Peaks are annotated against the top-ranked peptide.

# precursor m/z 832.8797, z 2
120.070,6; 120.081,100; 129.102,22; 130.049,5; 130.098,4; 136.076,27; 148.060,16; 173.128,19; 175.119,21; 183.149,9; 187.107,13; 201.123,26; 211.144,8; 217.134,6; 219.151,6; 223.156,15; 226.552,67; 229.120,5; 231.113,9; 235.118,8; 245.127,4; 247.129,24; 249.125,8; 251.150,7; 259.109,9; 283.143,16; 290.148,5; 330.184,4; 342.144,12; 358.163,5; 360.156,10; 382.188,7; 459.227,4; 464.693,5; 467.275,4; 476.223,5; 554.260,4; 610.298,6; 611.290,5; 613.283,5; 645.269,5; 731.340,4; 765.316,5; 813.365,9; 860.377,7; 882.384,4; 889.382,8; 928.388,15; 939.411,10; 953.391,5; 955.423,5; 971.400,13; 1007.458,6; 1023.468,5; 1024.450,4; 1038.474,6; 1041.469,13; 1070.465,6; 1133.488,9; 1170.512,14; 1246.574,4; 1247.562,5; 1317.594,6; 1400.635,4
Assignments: y1 +E = 148.060; y2 +V = 247.129; b4 = 554.260; b6 +MQ = 813.365; b7 +D = 928.388; b7^2 = 464.693; b8 +I = 1041.469; b9 +E = 1170.512; y1-H2O = 130.049; y2-H2O = 229.120; b8-H2O = 1023.468; b8-NH3 = 1024.450; a2 = 283.143; internal-DIE = 358.163; imm. F = 120.081; imm. Y = 136.076
Peptide: YFKDMQDIEFTVE 99%
Formula: C76H109N15O25S | Precursor mass error: +0.5 ppm | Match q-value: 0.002 | Precursor neutral mass: 1663.745 Da | Peptide ends: one end was not made by the enzyme | Order taken from the database: Y1-D4, M5-Q6, F10-T11

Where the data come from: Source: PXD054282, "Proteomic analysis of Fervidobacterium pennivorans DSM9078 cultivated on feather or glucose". The origin of the sample is Fervidobacterium pennivorans DSM 9078. Sample conditions: strain: DSM 9078; genome: CP003260. Peptides were produced with trypsin as the protease. Data acquired on Orbitrap Exploris 480.